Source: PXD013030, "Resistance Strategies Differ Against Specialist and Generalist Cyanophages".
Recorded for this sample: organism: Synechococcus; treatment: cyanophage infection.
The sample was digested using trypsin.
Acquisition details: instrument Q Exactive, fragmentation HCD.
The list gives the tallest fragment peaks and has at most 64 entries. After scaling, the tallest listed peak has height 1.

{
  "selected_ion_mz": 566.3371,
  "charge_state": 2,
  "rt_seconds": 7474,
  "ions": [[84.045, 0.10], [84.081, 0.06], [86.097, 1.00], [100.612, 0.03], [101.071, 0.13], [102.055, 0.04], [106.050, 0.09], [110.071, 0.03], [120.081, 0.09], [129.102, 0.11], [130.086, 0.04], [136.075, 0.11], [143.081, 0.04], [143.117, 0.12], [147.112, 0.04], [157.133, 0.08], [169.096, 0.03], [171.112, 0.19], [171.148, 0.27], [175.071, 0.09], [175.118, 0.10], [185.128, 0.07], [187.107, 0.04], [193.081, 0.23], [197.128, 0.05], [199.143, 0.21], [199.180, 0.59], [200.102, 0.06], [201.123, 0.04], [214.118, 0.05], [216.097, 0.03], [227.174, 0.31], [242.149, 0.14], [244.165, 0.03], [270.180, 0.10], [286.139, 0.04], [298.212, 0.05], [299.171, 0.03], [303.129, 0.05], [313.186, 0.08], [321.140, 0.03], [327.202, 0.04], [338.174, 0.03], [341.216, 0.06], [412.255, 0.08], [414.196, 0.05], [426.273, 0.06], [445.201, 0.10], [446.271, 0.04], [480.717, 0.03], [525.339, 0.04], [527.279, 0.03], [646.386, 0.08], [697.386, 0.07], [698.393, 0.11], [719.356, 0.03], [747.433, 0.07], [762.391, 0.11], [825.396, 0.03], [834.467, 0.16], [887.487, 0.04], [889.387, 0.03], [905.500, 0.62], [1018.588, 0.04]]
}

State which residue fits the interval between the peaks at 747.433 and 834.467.
The step is 87.034; serine (S) has residue mass 87.032 and matches it.

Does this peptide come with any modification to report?
Modifications to report: none.

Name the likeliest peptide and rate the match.
1. IIASTSISAIR (near certain)

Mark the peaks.
imm. L/I	86.097
internal IA-CO	157.133
y1	175.118
internal IA	185.128
a2	199.180
internal SI	201.123
b2	227.174
b3	298.212
y4	446.271
y6	646.386
y7	747.433
y8	834.467
y9-H2O	887.487
y9	905.500
y10	1018.588

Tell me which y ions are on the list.
y1, y4, y6, y7, y8, y9 and y10.

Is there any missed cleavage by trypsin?
No missed cleavages.